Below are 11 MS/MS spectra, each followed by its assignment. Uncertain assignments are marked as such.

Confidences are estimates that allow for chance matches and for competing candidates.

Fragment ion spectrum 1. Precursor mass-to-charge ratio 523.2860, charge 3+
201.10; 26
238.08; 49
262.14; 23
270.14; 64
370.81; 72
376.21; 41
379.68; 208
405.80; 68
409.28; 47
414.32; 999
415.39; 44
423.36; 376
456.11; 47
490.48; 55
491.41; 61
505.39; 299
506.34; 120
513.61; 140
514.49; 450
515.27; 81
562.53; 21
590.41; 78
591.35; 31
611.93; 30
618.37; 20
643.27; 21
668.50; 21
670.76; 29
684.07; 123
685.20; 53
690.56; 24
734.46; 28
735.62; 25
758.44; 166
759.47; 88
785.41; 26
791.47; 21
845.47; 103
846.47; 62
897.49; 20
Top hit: no peptide assigned

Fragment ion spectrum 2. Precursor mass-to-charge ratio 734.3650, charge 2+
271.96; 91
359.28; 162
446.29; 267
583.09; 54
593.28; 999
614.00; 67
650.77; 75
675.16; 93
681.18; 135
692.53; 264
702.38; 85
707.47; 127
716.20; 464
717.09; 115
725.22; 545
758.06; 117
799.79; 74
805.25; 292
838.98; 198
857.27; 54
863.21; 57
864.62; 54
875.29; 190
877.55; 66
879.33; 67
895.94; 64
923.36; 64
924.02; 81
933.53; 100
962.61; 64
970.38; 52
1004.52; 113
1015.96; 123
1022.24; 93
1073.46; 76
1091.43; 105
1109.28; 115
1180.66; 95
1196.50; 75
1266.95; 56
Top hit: EASGW[Trp->Kynurenin]QLVFSSPR (confidence 0.85)
Chemical formula: C65H98N18O21
Bond coverage: 8 of 12
Fragment assignments: 271.96: y2, 359.28: y3, 446.29: y4, 593.28: y5, 692.53: y6, 805.25: y7, 933.53: y8, 1180.66: y10, 875.29: b8, 1022.24: b9, 1109.28: b10, 1196.50: b11, 857.27: b8-H2O, 1004.52: b9-H2O, 1091.43: b10-H2O, 725.22: precursor-H2O^2

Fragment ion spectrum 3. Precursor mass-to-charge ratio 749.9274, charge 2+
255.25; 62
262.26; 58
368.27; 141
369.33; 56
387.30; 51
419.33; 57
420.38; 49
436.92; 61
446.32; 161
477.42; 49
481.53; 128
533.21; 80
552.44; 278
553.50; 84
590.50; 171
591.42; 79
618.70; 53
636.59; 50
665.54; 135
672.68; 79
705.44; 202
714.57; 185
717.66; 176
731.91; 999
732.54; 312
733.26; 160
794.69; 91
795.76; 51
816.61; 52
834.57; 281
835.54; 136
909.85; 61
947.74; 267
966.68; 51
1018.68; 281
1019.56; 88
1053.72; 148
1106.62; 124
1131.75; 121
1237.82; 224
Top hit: [Acetyl]-LVLLALEDGSALSR (confidence 0.90)
Chemical formula: C66H115N17O22
Bond coverage: 11 of 13
Fragment assignments: 262.26: y2, 446.32: y4, 590.50: y6, 705.44: y7, 834.57: y8, 947.74: y9, 1018.68: y10, 1131.75: y11, 672.68: y13^2, 255.25: b2, 368.27: b3, 481.53: b4, 552.44: b5, 665.54: b6, 794.69: b7, 909.85: b8, 966.68: b9, 1053.72: b10, 1237.82: b12, 816.61: y8-H2O, 553.50: b5+i, 591.42: y6+i, 795.76: b7+i, 835.54: y8+i, 1019.56: y10+i

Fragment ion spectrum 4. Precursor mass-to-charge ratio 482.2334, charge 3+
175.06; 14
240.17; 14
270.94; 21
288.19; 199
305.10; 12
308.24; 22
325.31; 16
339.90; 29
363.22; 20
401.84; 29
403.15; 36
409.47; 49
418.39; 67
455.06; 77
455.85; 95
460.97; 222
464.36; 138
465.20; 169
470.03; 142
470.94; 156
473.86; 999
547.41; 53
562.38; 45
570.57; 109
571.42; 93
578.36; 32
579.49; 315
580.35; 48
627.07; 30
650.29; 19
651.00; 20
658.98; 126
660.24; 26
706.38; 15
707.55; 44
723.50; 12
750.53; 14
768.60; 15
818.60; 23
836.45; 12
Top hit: TWKTW[Dioxidation]TTADFR (confidence 0.50); else KNHEEEM[Oxidation]KDLR (confidence 0.20)
Fragment assignments (first sequence): 465.20: y7^2, 579.49: y9^2, 288.19: b2, 836.45: b6, 562.38: b9^2, 455.85: y7-H2O^2, 570.57: y9-H2O^2

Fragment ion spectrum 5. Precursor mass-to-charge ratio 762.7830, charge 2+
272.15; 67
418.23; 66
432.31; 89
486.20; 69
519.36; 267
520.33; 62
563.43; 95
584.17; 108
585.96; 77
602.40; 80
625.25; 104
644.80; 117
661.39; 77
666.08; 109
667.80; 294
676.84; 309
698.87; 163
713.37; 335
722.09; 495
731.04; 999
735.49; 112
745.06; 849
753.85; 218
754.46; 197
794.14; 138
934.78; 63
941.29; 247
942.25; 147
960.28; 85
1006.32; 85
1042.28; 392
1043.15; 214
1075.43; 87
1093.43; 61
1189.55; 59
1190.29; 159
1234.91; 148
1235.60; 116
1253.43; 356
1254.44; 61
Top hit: GDYMTM[Dioxidation]QM[Oxidation]SC[Carbamidomethyl]PR (confidence 0.60); else GDYM[Dioxidation]TMQM[Oxidation]SC[Carbamidomethyl]PR (confidence 0.30)
Fragment assignments (first sequence): 272.15: y2, 666.08: y5, 794.14: y6, 676.84: y10^2, 731.04: b6, 1006.32: b8, 1253.43: b10, 667.80: y10-H2O^2, 753.85: precursor-H2O^2, 754.46: precursor-NH3^2, 1254.44: b10+i

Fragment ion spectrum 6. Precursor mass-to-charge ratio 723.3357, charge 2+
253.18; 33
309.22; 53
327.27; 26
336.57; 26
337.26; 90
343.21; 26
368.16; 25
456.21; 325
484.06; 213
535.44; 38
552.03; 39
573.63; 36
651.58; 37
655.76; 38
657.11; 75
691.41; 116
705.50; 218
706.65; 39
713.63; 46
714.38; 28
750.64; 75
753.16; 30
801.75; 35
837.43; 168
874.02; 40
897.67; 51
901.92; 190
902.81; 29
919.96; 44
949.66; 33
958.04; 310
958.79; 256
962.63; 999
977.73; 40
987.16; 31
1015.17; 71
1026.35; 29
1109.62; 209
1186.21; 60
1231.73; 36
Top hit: [Acetyl]-MYFPDVEFDIK (confidence 0.80)
Fragment assignments: 651.58: y5, 750.64: y6, 962.63: y8, 1109.62: y9, 337.26: b2, 484.06: b3, 309.22: a2, 456.21: a3

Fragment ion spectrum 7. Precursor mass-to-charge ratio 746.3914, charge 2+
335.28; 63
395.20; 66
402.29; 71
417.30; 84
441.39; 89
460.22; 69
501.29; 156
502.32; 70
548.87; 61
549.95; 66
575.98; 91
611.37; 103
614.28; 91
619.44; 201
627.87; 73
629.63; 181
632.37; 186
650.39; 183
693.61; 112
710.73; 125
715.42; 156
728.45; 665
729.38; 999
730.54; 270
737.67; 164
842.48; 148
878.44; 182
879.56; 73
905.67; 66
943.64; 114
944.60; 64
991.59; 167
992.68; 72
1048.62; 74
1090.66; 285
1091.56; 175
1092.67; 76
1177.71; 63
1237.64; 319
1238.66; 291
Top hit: [Acetyl]-IVM[Oxidation]FTIDIGEAPK (confidence 0.85)
Chemical formula: C68H110N14O21S
Bond coverage: 9 of 12
Fragment assignments: 501.29: y5, 614.28: y6, 729.38: y7, 842.48: y8, 943.64: y9, 1090.66: y10, 1237.64: y11, 619.44: y11^2, 402.29: b3, 650.39: b5, 878.44: b7, 991.59: b8, 1048.62: b9, 1177.71: b10, 632.37: b5-H2O, 737.67: precursor-H2O^2, 502.32: y5+i, 730.54: y7+i, 879.56: b7+i, 944.60: y9+i, 992.68: b8+i, 1091.56: y10+i, 1238.66: y11+i

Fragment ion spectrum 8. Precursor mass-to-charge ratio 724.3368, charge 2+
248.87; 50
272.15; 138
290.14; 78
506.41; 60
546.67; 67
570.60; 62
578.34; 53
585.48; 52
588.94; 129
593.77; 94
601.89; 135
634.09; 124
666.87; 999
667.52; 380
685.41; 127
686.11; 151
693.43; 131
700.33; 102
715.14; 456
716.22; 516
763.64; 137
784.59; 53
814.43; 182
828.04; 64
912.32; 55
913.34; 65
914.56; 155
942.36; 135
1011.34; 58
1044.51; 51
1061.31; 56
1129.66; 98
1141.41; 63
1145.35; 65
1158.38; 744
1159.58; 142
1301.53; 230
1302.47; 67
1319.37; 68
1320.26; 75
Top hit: DLQGRDEQSEE[Methyl]K (confidence 0.90)
Chemical formula: C57H94N18O26
Bond coverage: 6 of 11
Fragment assignments: 290.14: y2, 506.41: y4, 634.09: y5, 666.87: y11^2, 685.41: b6, 814.43: b7, 942.36: b8, 1158.38: b10, 1301.53: b11, 272.15: y2-H2O, 1011.34: b9-H2O, 1141.41: b10-NH3, 715.14: precursor-H2O^2, 716.22: precursor-NH3^2, 1302.47: b11+i

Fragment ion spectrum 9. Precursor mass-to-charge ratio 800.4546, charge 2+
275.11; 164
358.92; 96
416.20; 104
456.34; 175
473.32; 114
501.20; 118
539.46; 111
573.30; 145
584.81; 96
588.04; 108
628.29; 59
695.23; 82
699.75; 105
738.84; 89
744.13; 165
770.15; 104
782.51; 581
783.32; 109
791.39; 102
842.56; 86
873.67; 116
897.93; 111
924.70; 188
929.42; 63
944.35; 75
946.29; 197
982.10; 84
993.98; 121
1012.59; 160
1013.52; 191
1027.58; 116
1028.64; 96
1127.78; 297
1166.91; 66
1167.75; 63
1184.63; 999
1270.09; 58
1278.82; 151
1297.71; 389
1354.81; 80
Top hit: [Delta:H(2)C(2)]-IYIGDDNPLTLIVK (confidence 0.60)
Fragment assignments: 573.30: y5, 1012.59: y9, 1127.78: y10, 1184.63: y11, 1297.71: y12, 416.20: b3, 473.32: b4, 588.04: b5, 1027.58: b9, 1354.81: b12, 275.11: a2, 791.39: precursor-H2O^2, 1028.64: b9+i

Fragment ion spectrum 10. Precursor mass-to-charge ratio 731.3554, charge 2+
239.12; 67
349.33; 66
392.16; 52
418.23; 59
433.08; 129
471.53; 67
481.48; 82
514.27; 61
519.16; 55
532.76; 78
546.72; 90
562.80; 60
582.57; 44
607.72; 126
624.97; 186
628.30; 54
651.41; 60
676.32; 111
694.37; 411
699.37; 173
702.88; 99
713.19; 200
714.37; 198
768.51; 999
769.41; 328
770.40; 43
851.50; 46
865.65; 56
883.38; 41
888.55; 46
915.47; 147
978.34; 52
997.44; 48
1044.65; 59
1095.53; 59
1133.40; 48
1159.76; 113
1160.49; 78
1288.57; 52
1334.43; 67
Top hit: [Delta:H(2)C(2)]-LYDEM[Oxidation]PPSALQR (confidence 0.35)
Fragment assignments: 768.51: y7, 915.47: y8, 1044.65: y9, 418.23: b3, 694.37: b5, 888.55: b7, 676.32: b5-H2O, 1159.76: y10 or b10, 769.41: y7+i

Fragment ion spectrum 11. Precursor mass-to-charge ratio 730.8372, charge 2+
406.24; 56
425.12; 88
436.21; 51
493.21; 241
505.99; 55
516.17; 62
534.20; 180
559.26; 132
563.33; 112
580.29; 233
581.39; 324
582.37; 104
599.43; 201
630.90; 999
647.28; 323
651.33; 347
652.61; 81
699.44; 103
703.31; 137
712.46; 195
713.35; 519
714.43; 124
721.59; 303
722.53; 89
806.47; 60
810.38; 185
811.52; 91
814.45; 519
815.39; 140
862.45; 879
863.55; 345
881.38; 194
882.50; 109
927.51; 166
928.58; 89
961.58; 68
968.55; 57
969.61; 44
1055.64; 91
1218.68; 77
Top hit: [Delta:H(2)C(2)]-TDYQLYASGSSSR (confidence 0.85)
Bond coverage: 8 of 12
Fragment assignments: 436.21: y4, 493.21: y5, 580.29: y6, 651.33: y7, 814.45: y8, 927.51: y9, 1055.64: y10, 1218.68: y11, 406.24: b3, 534.20: b4, 647.28: b5, 810.38: b6, 881.38: b7, 968.55: b8, 563.33: y6-NH3, 516.17: b4-H2O, 721.59: precursor-H2O^2, 811.52: b6+i, 815.39: y8+i, 882.50: b7+i, 928.58: y9+i, 969.61: b8+i

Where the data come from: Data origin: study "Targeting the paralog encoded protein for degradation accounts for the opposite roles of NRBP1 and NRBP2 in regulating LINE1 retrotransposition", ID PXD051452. The biological source of the sample is Homo sapiens. The digest was prepared with trypsin. Fragments were measured at unit resolution, so match them within 0.5 m/z.